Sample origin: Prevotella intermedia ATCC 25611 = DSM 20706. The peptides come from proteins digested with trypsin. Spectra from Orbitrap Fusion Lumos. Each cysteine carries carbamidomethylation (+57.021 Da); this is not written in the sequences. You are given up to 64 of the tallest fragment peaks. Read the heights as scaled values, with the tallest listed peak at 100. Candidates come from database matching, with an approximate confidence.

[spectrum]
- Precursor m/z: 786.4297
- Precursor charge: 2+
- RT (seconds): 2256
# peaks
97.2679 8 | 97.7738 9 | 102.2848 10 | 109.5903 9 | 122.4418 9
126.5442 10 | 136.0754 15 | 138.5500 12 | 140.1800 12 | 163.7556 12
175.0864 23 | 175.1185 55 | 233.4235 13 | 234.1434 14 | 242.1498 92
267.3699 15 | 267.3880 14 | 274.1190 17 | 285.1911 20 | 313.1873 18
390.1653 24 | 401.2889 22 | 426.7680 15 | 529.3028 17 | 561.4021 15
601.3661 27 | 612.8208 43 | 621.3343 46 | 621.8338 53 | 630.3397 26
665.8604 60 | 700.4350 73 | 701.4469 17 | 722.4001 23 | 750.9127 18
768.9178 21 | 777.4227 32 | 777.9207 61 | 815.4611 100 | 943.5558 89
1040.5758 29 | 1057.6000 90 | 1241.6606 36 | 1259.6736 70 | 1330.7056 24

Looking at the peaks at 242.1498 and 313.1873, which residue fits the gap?
The gap comes to 71.0375. The residue that fits is alanine (A), residue mass 71.0371.

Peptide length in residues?
14 amino acid residues.

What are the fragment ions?
y1 +R at 175.12; y3 +LI at 401.29; y5 +AE at 601.37; y6 +V at 700.44; y7 +D at 815.46; y8 +K at 943.56; y9 +N at 1057.60; y9 2+ at 529.30; y10 +W(ox) at 1259.67; y10 2+ at 630.34; y11 +A at 1330.71; y11 2+ at 665.86; y12 2+ +L at 722.40; y13 2+ +G at 750.91; b3 +AGL at 242.15; b4 +A at 313.19; y9-NH3 at 1040.58; y10-H2O at 1241.66; y10-H2O 2+ at 621.33; a4 at 285.19; prec-H2O 2+ at 777.42; prec-NH3 2+ at 777.92; internal AW(ox) at 274.12; y10-H2O 2+ isotope at 621.83

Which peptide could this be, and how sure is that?
1. AGLAW(ox)NKDVAELIR (confidence 0.90)

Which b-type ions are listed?
b3 and b4.